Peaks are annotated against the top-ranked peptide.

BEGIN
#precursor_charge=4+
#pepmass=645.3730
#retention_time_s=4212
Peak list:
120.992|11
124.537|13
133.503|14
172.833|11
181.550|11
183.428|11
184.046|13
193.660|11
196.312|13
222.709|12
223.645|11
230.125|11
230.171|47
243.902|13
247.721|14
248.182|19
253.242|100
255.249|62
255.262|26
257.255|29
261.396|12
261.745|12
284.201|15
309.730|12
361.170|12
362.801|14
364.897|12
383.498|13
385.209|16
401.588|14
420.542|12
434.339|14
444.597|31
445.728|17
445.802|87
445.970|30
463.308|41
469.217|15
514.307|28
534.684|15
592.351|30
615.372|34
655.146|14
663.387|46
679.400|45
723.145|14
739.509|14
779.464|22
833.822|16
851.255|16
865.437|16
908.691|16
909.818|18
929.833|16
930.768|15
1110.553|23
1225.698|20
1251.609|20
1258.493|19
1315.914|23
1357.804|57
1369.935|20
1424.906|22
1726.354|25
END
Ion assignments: 463.31 y2, 592.35 y3, 663.39 y4, 364.90 b5^3+, 615.37 b6^2+, 1357.80 b7, 679.40 b7^2+, 779.46 b9^2+, 223.65 y2-17^2+, 230.17 cleaved tag
Top hit: FTEK[+229.1629]K[+229.1629]HQISMQVAESK[+229.1629]
Assignment confidence: 90%
Mods: a TMT 6/10/11-plex tag on K4, a TMT 6/10/11-plex tag on K5 and a TMT 6/10/11-plex tag on K16 | Calculated monoisotopic mass: 2577.4557 Da | Explained intensity: 24% | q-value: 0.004 | From protein: 1-acylglycerol-3-phosphate O-acyltransferase 3 (A0A3Q2D6Z4) | Measured neutral mass: 2577.463 Da

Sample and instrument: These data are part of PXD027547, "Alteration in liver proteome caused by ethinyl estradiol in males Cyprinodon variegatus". Sample species: Cyprinodon variegatus. Sample details: run type: fraction series; material: liver; sex: male; TMT mix: 5 ethinyl estradiol 100 ng/L pools and 5 solvent control (DMSO) pools; time: 7 days exposure. Enzymatic digestion was performed using trypsin. Mass spectrometer: LTQ Orbitrap Elite.